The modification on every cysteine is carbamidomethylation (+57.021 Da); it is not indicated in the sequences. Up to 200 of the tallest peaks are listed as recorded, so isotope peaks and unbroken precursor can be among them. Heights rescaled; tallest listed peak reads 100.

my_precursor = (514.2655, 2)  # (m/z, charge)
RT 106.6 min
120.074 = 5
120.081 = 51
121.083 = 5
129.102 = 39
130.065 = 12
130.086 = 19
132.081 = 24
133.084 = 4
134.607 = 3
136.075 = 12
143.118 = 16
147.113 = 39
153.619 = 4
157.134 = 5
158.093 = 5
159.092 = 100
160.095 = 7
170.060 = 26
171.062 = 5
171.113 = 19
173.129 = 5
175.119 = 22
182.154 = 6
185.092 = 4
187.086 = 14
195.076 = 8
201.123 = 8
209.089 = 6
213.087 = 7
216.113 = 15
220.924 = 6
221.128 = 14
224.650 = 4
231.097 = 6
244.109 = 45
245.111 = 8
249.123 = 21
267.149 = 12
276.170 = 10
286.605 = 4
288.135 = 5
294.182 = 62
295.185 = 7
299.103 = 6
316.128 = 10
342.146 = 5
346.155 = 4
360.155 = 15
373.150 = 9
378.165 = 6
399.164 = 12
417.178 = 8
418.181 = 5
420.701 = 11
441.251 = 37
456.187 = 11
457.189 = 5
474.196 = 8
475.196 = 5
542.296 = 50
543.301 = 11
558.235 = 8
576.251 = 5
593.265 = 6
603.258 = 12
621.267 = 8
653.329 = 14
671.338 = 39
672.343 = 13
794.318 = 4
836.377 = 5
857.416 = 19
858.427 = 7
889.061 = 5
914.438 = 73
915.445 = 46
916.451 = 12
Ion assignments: 147.11 y1 +K, 294.18 y2 +F, 441.25 y3 +F, 542.30 y4 +T, 671.34 y5 +E, 857.42 y6 +W, 914.44 y7 +G, 171.11 b2 +IG, 129.10 y1-H2O, 130.09 y1-NH3, 276.17 y2-H2O, 653.33 y5-H2O, 420.70 y6-NH3^2, 143.12 a2, 213.09 int ET-H2O, 216.11 int GW-CO, 221.13 int TF-CO, 231.10 int ET, 244.11 int GW, 249.12 int TF, 288.14 int WE-CO, 316.13 int WE, 360.16 int ETF-H2O, 373.15 int GWE, 378.17 int ETF, 399.16 int WET-H2O, 417.18 int WET, 474.20 int GWET, 120.08 imm(F), 159.09 imm(W), 121.08 imm(F) 13C, 160.10 imm(W) 13C, 245.11 int GW 13C, 295.19 y2 13C, 418.18 int WET 13C, 475.20 int GWET 13C, 543.30 y4 13C, 672.34 y5 13C, 915.45 y7 13C, 916.45 y7 13C2
Interpretation: IGWETFFK [firm]
Elemental formula: C52H70N10O12
Calculated mass: 1026.5175 Da
Bonds covered: 7 of 7
Residues the ladder does not order: none

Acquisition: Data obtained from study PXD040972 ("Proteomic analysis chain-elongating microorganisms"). The protease here was trypsin. Spectra were recorded on Q Exactive using HCD fragmentation.